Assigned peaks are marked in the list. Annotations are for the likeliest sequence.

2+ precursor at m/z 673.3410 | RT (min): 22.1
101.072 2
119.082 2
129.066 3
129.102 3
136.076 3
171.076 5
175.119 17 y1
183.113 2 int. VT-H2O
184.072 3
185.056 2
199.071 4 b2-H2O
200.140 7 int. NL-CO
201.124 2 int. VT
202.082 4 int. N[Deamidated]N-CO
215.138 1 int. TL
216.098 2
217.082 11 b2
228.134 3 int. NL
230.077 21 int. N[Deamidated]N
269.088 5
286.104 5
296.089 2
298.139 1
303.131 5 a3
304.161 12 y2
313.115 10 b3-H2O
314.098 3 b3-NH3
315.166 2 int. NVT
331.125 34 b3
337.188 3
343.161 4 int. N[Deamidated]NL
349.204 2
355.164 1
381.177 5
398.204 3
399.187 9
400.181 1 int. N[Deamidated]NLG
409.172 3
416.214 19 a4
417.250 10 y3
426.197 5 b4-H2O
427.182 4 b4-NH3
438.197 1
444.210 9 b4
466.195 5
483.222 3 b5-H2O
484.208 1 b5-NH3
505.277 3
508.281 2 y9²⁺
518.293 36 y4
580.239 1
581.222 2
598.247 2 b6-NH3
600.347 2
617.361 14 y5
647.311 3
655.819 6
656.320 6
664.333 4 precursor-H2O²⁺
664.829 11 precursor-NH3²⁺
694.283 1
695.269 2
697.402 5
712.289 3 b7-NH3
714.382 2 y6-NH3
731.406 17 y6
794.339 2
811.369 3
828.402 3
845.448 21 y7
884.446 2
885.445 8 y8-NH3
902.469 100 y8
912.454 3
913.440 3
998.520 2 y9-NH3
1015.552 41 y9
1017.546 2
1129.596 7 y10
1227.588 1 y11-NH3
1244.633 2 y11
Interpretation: TN[Deamidated]NLGNNVTLER - near certain, 99%
PTMs: deamidation on N2
Theoretical neutral mass: 1344.6634 Da
Precursor mass error: +3.0 ppm
Share of listed intensity explained: 80%
Cleavages seen: 11 of 11
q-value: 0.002
Measured neutral mass: 1344.667 Da
Order not fixed by the main ion series: none

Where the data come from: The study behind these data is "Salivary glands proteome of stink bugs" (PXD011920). The sample: material: salivary glands (mature females); extract: soluble protein, trypsin digest. Peptides were generated by digestion with trypsin. The mass spectrometer used for acquisition was Q Exactive Plus.